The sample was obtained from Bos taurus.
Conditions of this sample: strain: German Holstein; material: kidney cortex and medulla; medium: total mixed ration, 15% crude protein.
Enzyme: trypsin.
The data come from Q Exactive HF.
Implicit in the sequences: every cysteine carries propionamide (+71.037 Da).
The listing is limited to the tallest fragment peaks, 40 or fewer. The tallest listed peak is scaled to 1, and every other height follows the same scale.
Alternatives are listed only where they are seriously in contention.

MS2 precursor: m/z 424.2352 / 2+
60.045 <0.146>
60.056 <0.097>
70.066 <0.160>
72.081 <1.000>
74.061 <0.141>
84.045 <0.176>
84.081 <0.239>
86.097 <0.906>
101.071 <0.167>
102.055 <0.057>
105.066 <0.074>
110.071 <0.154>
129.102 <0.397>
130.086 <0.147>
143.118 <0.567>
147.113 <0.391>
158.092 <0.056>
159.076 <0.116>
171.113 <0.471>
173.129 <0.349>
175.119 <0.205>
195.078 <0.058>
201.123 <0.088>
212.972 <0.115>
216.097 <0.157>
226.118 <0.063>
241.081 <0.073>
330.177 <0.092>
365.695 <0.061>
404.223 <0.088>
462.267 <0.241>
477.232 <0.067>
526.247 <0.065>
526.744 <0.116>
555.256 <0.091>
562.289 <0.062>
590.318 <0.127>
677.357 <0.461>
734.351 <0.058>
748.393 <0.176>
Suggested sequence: VASQSISR, 98%
Mods: none
Precursor error: -0.1 ppm
Explained intensity: 66%
Protein match: Protein phosphatase 1 regulatory subunit 21 (PPP1R21, A5D7H6)
Species: Bos taurus
Order not fixed by the main ion series: S3-Q4, S5-S7
Ions assigned: 72.08: immonium V, 86.10: immonium L/I, 143.12: a2, 171.11: b2, 677.36: y6, 173.13: SI-CO internal, 462.27: y4, 175.12: y1, 84.05: immonium Q-NH3, 748.39: y7, 101.07: immonium Q, 216.10: SQ internal, 60.05: immonium S, 159.08: AS internal, 330.18: y6-H2O²⁺, 201.12: SI internal, 365.70: y7-H2O²⁺, 158.09: y1-NH3